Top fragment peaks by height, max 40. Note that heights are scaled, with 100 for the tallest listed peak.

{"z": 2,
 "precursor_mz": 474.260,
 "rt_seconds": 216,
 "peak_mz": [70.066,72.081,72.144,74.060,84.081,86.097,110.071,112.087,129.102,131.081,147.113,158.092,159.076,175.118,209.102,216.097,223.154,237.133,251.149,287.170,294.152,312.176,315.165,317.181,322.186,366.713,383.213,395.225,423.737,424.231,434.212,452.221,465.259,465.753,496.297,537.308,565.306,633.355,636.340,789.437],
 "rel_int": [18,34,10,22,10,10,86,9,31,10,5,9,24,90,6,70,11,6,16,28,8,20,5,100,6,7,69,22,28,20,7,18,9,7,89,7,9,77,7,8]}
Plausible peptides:
#1 TGGVHLAHR	99%
Mods: none; Elemental formula: C40H66N16O11; Monoisotopic mass: 946.5097 Da; Explained intensity: 92%; Bond coverage: 8 of 8; Protein match: Bifunctional protein PyrR (pyrR, A0A0K2GFJ4); Location: 49-57; Measured neutral mass: 946.505 Da
Labelled peaks:
175.118 y1+
312.176 y2+
383.213 y3+
496.297 y4+
633.355 y5+
317.181 y5++
366.713 y6++
789.437 y7+
395.225 y7++
423.737 y8++
159.076 b2+
216.097 b3+
315.165 b4+
452.221 b5+
565.306 b6+
636.340 b7+
158.092 y1-NH3+
434.212 b5-H2O+
74.060 a1+
131.081 a2+
287.170 a4+
424.231 a5+
537.308 a6+
465.259 prec-H2O++
209.102 internal AH
223.154 internal HL-CO
237.133 internal VH
251.149 internal HL
294.152 internal GVH
322.186 internal HLA
72.081 imm V
86.097 imm L/I
110.071 imm H
112.087 imm R-NH3

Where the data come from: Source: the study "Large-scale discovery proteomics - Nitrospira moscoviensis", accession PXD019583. The specimen is from Nitrospira moscoviensis. Conditions of this sample: run type: fraction series; strain: M-1; genome: NZ_CP011801.1; material: cells; medium: NOB mineral salts medium with nitrite; setting: membrane bioreactor, steady state; extract: soluble protein fraction, high pH reversed-phase fractionated; fraction: high pH fraction 3. Protein cleavage by trypsin. The data come from Q Exactive.